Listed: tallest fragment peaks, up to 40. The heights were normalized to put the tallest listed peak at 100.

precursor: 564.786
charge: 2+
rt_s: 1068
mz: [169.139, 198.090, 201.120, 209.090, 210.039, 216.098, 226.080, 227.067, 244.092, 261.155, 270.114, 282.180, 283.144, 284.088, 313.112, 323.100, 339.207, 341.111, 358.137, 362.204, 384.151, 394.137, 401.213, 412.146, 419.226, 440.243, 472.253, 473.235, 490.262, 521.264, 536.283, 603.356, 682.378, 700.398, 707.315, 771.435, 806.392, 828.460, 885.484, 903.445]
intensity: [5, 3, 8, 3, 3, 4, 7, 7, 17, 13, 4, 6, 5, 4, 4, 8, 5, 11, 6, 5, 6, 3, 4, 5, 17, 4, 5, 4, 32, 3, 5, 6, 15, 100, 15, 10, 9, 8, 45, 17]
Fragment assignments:
y2 +NK	261.155
y3 +T	362.204
y4 +G	419.226
y5 +A	490.262
y7 +PL	700.398
y8 +A	771.435
y9 +G	828.460
y10 +G	885.484
b2 +DQ	244.092
b4 +GG	358.137
y4-H2O	401.213
y5-H2O	472.253
y5-NH3	473.235
b2-H2O	226.080
b2-NH3	227.067
b3-NH3	284.088
b4-NH3	341.111
b5-NH3	412.146
a2	216.098
internal APL	282.180
Likeliest peptide: DQGGAPLAGTNK
Reliability: 0.99
Theoretical neutral mass: 1127.5571 Da; Matched intensity: 70%; Bond coverage: 8 of 11; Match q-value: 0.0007; Protein match: Fructose-bisphosphate aldolase B (Aldob, P00884); Protein's organism: Rattus norvegicus; Measured neutral mass: 1127.557 Da

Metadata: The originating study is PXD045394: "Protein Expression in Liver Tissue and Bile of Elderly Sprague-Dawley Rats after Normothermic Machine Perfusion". Organism(s): Rattus norvegicus. Experimental condition: strain: Sprague-Dawley; material: liver tissue. Cleaved with trypsin. Mass spectrometer used: impact II.